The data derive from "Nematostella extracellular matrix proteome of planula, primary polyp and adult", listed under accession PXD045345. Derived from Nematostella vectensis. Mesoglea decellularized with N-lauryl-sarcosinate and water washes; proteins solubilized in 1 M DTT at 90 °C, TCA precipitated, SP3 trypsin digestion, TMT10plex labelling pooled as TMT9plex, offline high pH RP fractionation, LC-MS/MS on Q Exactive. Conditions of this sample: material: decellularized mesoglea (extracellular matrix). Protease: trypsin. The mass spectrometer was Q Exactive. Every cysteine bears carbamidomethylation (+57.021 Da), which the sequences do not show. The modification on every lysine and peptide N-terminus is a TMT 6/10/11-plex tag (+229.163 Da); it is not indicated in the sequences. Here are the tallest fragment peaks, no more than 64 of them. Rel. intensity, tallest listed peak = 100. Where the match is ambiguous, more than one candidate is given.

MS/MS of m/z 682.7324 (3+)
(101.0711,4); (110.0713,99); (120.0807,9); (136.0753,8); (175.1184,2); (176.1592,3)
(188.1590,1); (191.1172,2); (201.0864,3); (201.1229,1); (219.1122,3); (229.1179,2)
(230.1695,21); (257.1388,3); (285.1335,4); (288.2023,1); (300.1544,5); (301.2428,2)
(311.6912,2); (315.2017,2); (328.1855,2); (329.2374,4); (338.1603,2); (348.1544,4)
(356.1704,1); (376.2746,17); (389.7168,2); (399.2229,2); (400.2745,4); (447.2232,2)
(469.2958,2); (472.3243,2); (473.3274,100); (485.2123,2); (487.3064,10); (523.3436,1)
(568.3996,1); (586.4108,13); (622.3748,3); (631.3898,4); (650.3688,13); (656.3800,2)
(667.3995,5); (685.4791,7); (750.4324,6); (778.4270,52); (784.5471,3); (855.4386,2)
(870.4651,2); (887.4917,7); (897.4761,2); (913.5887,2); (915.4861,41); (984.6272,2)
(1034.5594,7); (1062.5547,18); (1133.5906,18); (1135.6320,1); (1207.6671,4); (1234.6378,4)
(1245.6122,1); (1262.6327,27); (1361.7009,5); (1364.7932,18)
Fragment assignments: y1 +K at 376.2746 | y2 +P at 473.3274 | y3 +I at 586.4108 | y4 +V at 685.4791 | y5 +V at 784.5471 | y6 +E at 913.5887 | y7 +A at 984.6272 | b1 +V at 329.2374 | b2 +A at 400.2745 | b3 +S at 487.3064 | b4 +Y at 650.3688 | b5 +Q at 778.4270 | b6 +H at 915.4861 | b7 +F at 1062.5547 | b8 +A at 1133.5906 | b9 +E at 1262.6327 | b10 +V at 1361.7009 | y3-H2O at 568.3996 | b3-H2O at 469.2958 | b6-H2O at 897.4761 | b9-NH3 at 1245.6122 | a1 at 301.2428 | a4 at 622.3748 | a5 at 750.4324 | a6 at 887.4917 | a7 at 1034.5594 | a9 at 1234.6378 | internal FA-CO at 191.1172 | internal AE at 201.0864 | internal EV-CO at 201.1229 | internal FA at 219.1122 | internal EV at 229.1179 | internal HF-CO at 257.1388 | internal HF at 285.1335 | internal AEV at 300.1544 | internal EVV at 328.1855 | internal FAE at 348.1544 | internal HFA at 356.1704 | internal AEVV at 399.2229 | internal FAEV at 447.2232 | internal HFAE at 485.2123 | imm. Q at 101.0711 | imm. H at 110.0713 | imm. F at 120.0807 | imm. Y at 136.0753 | cleaved tag at 230.1695
Best candidate: VASYQHFAEVVIPK (confidence 99%)
Modifications: only the fixed ones | Formula: C91[13C]8H154N20[15N]2O24 | Theoretical neutral mass: 2045.1715 Da | Cleavages seen: 13 of 13 | Order not shown by the fragments: none